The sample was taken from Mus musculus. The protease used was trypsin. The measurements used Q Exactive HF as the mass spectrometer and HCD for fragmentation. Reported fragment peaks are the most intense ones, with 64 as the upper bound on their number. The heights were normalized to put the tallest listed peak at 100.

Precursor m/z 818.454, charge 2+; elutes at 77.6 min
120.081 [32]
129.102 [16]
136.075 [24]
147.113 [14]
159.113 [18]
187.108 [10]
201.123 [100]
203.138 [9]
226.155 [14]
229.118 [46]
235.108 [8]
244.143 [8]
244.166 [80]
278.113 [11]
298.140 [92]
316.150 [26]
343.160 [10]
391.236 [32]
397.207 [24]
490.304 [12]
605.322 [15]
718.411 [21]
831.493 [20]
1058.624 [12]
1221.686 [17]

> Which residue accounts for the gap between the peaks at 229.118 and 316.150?
The match is serine (S): gap 87.032, residue mass 87.032.

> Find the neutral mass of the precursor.
Evaluating 2 × (m/z − 1.00728) gives 1634.893 Da.

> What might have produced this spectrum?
{"DLSVYNLLLDVFPK": "99%"}

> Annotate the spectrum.
201.123: a2
298.140: b3-H2O
244.166: y2
229.118: b2
120.081: immonium F
391.236: y3
316.150: b3
136.075: immonium Y
397.207: b4-H2O
718.411: y6
831.493: y7
159.113: internal SV-CO
1221.686: y10
129.102: y1-H2O
605.322: y5
147.113: y1
226.155: y2-H2O
490.304: y4
1058.624: y9
278.113: internal YN
187.108: internal SV

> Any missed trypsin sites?
No site was missed.

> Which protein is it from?
Evolutionarily conserved signaling intermediate in Toll pathway, mitochondrial (Ecsit, Q9QZH6), residues 125 to 138.